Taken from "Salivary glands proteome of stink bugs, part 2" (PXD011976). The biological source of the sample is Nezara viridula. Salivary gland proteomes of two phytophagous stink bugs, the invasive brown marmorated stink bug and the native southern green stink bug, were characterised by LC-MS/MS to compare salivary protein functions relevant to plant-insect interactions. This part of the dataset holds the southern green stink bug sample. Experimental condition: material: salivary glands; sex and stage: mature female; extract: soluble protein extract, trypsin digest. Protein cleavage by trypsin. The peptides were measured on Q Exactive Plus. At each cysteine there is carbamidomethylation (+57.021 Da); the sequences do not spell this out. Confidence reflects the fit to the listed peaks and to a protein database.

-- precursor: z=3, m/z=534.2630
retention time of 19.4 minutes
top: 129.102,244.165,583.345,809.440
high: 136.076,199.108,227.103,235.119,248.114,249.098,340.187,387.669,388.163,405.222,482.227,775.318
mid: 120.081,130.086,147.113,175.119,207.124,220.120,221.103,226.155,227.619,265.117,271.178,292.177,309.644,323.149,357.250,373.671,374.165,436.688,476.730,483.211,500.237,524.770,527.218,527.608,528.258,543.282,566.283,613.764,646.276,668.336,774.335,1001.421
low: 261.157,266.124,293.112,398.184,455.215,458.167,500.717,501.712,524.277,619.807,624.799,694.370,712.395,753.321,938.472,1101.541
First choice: QHPHYEPEPELPK [confident, 99%]
Chemical formula: C73H105N19O22
Intensity explained: 80%
Bond coverage: 9 of 12
Protein: Cytochrome b5 heme-binding domain-containing protein (NEZAVI_LOCUS2011, A0A9P0E378)
Residues: 47-59
Taxon: Nezara viridula
Precursor neutral mass: 1599.767 Da
Residues whose order the peaks leave open: Q1-H2, Y5-E6, P9-E10
Assigned peaks: 129.102 (y1-H2O) | 130.086 (y1-NH3) | 136.076 (imm(Y)) | 147.113 (y1) | 199.108 (internal EP-CO) | 207.124 (internal HP-CO) | 226.155 (y2-H2O) | 227.103 (internal EP) | 235.119 (internal HP) | 244.165 (y2) | 248.114 (b2-H2O) | 249.098 (b2-NH3) | 265.117 (internal YE-CO) | 266.124 (b2) | 292.177 (y5^2) | 293.112 (internal YE) | 323.149 (b5-H2O^2) | 340.187 (internal PEL) | 357.250 (y3) | 387.669 (b6-H2O^2) | 388.163 (b6-NH3^2) | 398.184 (internal PHY) | 405.222 (y7^2) | 436.688 (b7-NH3^2) | 482.227 (b4-H2O) | 483.211 (b4-NH3) | 500.237 (b4) | 500.717 (b8-H2O^2) | 528.258 (p-H2O^3) | 566.283 (internal PEPEL) | 583.345 (y5) | 613.764 (b10-H2O^2) | 619.807 (y10^2) | 646.276 (b5-NH3) | 668.336 (y11^2) | 694.370 (y6-H2O) | 712.395 (y6) | 753.321 (internal PHYEPE) | 774.335 (b6-H2O) | 775.318 (b6-NH3) | 809.440 (y7) | 1001.421 (b8-NH3) | 1101.541 (y9)